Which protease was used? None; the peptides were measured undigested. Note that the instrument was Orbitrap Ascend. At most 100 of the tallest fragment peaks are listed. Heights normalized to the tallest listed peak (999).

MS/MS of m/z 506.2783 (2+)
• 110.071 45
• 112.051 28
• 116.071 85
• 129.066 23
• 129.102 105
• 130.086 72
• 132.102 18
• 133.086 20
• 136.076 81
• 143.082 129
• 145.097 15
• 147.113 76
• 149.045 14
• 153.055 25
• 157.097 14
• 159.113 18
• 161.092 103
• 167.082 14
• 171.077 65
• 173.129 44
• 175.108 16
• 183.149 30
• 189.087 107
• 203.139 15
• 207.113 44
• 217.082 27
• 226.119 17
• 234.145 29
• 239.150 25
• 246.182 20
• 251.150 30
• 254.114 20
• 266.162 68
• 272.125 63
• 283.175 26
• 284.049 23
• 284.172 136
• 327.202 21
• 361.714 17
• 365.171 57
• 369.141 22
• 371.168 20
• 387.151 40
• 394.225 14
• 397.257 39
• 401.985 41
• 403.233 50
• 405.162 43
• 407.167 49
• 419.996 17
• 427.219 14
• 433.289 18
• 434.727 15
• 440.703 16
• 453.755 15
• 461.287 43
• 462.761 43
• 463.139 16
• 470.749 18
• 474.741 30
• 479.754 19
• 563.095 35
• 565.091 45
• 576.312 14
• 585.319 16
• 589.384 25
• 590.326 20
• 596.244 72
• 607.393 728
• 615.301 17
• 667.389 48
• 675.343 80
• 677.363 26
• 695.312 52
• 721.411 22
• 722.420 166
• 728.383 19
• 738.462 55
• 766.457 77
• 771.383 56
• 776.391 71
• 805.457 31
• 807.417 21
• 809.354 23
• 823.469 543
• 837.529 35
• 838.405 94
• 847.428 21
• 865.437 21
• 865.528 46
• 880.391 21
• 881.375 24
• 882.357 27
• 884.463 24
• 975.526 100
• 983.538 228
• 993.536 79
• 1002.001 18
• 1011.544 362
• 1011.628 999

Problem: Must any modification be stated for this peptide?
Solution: The answer is no.

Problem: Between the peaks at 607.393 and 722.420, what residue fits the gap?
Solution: Difference 115.027, in line with aspartate (D) (residue mass 115.027).

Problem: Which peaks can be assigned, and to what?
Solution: y1 +K (147.113), y2 +H (284.172), y3 +I (397.257), y5 +PL (607.393), y6 +D (722.420), y6^2 (361.714), y7 +T (823.469), y8^2 +T (462.761), b2 +ST (189.087), b4 +TD (405.162), b6 +PL (615.301), b7 +I (728.383), b8 +H (865.437), y1-H2O (129.102), y1-NH3 (130.086), y2-H2O (266.162), y7-H2O (805.457), y7-H2O^2 (403.233), y8-H2O^2 (453.755), b2-H2O (171.077), b3-H2O (272.125), b4-H2O (387.151), b8-H2O (847.428), a2 (161.092), p (1011.544), internal-TDPL (427.219), internal-PLIH (461.287), imm. H (110.071)

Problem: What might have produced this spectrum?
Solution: STTDPLIHK
ID confidence: 0.99

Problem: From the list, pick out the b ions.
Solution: b2, b4, b6, b7 and b8.

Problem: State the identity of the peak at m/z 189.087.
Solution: At m/z 189.087: b2, corresponding to the first 2 residues (ST), charge 1+.

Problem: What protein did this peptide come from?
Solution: G protein-coupled receptor associated sorting protein 3 (GPRASP3, Q6PI77), residues 334 to 342.